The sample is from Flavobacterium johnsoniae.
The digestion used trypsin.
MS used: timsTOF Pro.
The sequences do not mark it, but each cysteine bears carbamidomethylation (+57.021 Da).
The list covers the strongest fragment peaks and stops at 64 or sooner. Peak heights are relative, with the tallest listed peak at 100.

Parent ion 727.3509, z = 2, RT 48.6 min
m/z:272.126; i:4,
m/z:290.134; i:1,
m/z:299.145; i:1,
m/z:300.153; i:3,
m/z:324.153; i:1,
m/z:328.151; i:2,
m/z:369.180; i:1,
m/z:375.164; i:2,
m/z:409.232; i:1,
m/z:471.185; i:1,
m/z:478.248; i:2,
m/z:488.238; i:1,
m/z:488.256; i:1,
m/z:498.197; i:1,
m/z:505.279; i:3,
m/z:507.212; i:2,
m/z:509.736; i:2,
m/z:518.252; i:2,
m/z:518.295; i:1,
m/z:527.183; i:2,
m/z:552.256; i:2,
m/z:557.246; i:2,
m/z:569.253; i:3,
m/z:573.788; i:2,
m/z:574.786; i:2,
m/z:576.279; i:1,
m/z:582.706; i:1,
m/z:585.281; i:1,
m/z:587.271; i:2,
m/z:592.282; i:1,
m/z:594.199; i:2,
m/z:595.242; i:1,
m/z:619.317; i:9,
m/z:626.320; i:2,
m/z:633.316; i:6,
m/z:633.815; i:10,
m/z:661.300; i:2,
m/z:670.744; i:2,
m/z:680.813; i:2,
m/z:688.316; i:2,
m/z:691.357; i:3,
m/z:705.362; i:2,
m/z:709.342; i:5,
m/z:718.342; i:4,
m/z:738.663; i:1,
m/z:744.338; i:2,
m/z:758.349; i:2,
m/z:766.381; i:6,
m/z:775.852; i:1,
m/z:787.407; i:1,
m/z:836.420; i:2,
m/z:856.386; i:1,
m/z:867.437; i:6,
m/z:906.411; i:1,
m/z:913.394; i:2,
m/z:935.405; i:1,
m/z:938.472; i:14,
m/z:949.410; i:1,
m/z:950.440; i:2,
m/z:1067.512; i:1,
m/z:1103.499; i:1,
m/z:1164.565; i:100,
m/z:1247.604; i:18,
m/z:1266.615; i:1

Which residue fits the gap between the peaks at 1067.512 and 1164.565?
The spacing of 97.053 matches proline (P), whose residue mass is 97.053.

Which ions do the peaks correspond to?
y(4) (505.279) | y(5) +N (619.317) | y(6) +F (766.381) | y(7) +T (867.437) | y(8) +A (938.472) | y(9) +E (1067.512) | y(10) +P (1164.565) | y(11) 2+ +T (633.316) | b(3) +TST (290.134) | b(6) +PEA (587.271) | b(7) +T (688.316) | b(9) +FN (949.410) | y(4)-NH3 (488.256) | y(10)-H2O 2+ (573.788) | y(11)-H2O (1247.604) | b(3)-H2O (272.126) | b(4)-H2O (369.180) | b(6)-H2O (569.253) | precursor-H2O 2+ (718.342) | int TPE (328.151)

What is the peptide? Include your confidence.
1) TSTPEATFNPNFK (prob. 0.99)

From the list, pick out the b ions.
b3, b6, b7 and b9.

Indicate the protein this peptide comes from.
Porin (SAMN05444388_101124, A0A1M5FVJ1), residues 331 to 343.